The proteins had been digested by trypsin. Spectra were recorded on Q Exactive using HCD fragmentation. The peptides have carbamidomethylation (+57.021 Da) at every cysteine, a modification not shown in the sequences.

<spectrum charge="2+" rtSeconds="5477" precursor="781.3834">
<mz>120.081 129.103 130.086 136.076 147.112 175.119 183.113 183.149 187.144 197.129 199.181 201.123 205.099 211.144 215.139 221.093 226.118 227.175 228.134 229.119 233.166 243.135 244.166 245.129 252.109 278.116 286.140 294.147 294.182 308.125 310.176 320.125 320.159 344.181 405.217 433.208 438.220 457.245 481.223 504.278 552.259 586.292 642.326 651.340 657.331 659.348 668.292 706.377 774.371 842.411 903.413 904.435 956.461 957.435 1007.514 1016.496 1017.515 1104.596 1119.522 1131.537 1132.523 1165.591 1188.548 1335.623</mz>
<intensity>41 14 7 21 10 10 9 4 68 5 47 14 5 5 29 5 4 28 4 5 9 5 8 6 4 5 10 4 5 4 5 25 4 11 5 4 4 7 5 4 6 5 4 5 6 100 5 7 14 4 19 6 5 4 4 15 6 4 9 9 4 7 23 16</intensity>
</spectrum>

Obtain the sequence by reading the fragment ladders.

The precursor, m/z 781.3834 with charge state 2+, has neutral mass 1560.752 Da.

Start at 19.018 (water plus a proton) and follow the y series from the C-terminus:
y1 147.112: +128.094 = K
y2 294.182: +147.070 = F
y3 457.245: +163.063 = Y
y4 586.292: +129.047 = E
y5 657.331: +71.039 = A
y7 842.411: +185.080 = maybe A + N, or G + Q; order not shown
y8 956.461: +114.050 = N
y9 1119.522: +163.061 = Y
Beyond the last y ion, up to the whole peptide (MH+): 442.24 = a gap of unknown composition

Stepping through the b ions from the N-terminus, beginning from a proton (1.007):
b2 215.139: +214.132 = maybe L/I + T; order not shown
b3 344.181: +129.042 = E

Between the cleavages of b 344.181 and y 1119.522, by the precursor mass: 99.06 = V

Reading, N- to C-terminus: [214.132]EVYN[185.080]AEYFK (unresolved stretches are given as masses).

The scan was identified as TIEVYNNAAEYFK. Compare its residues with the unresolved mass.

214.132 Da is TI, whose residues add up to 214.132.
185.080 Da is NA, whose residues add up to 185.080.
The peptide's calculated mass is 1560.746 Da.

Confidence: 99%
Peak labels: 147.112 -> y1+, 294.182 -> y2+, 457.245 -> y3+, 586.292 -> y4+, 657.331 -> y5+, 842.411 -> y7+, 956.461 -> y8+, 1119.522 -> y9+, 215.139 -> b2+, 344.181 -> b3+, 129.103 -> y1-H2O+, 130.086 -> y1-NH3+, 197.129 -> b2-H2O+, 187.144 -> a2+, 120.081 -> imm F, 136.076 -> imm Y